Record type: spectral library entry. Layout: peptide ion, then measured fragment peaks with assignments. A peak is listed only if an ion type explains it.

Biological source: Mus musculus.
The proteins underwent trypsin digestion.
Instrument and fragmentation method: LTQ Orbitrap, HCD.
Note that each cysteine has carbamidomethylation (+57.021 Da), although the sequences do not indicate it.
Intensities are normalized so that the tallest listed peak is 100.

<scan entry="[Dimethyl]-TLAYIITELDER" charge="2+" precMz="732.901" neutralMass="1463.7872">
<mz>136.075 158.092 175.119 185.128 213.088 215.176 231.096 235.107 243.170 277.152 286.150 287.132 304.162 314.208 344.179 348.192 402.162 419.186 449.276 461.277 477.270 515.248 532.275 590.355 745.341 762.359 875.452 988.530 1151.589 1222.633 1317.696 1335.716</mz>
<intensity>6 3 30 4 3 33 4 3 25 3 3 7 71 37 3 13 3 5 9 5 22 4 11 9 4 17 31 27 20 57 4 100</intensity>
<annotation>"Y immonium" "y1-NH3+" "y1+" "LA internal" "TE-H2O internal" "a2+" "TE internal" "AY internal" "b2+" "YI internal" "y2-H2O+" "y2-NH3+" "y2+" "b3+" "ITE internal" "LAY internal" "y3-NH3+" "y3+" "a4+" "LAYI internal" "b4+" "y4-NH3+" "y4+" "b5+" "y6-NH3+" "y6+" "y7+" "y8+" "y9+" "y10+" "y11-H2O+" "y11+"</annotation>
</scan>
Conf.: 0.90